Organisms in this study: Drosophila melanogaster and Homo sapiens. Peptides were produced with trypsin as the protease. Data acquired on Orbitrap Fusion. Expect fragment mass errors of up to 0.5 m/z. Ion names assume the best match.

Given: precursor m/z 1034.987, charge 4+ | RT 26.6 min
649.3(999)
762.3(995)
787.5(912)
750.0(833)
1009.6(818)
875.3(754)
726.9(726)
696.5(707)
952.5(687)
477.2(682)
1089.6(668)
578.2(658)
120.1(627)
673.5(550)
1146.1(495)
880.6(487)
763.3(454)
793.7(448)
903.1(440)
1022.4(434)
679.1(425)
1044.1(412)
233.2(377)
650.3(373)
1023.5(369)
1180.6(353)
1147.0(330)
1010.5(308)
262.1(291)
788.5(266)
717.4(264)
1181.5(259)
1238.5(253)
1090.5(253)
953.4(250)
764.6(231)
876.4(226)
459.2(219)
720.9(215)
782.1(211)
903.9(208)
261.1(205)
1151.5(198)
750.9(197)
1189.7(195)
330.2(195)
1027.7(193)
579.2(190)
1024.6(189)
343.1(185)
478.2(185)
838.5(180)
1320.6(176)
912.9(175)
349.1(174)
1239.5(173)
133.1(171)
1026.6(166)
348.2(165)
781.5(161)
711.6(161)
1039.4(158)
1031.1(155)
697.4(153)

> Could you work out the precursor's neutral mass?
4135.919 Da. Working: subtract the proton mass 1.00728 from the m/z, then multiply by 4.

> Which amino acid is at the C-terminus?
That is lysine (K).

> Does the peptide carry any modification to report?
Yes. To be listed: carbamidomethylation on C20.

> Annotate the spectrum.
120.1 is immonium F, 262.1 is y2+, 330.2 is b6++, 343.1 is b3+, 459.2 is y5-H2O+, 477.2 is y5+, 478.2 is y5+ iso1, 578.2 is y6+, 579.2 is y6+ iso1, 649.3 is y7+, 650.3 is y7+ iso1, 673.5 is b19+++, 726.9 is b20+++, 750.0 is y14++, 762.3 is y8+, 763.3 is y8+ iso1, 838.5 is b16++, 875.3 is y9+, 876.4 is y9+ iso1, 880.6 is b24+++ or y16++, 903.1 is b17++, 912.9 is b25+++, 952.5 is b18++, 1009.6 is b19++, 1022.4 is y10+, 1039.4 is b28+++, 1089.6 is b20++, 1146.1 is b21++, 1151.5 is y11+, 1180.6 is b11+, 1181.5 is b11+ iso1, 1189.7 is b22++, 1238.5 is y12+, 1239.5 is y12+ iso1, 1320.6 is b24++

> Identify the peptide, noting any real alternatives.
1. NNNTSKPSHTVDAHTAEVNC(cam)LSFNPYSEFILATGSADK, probability 99%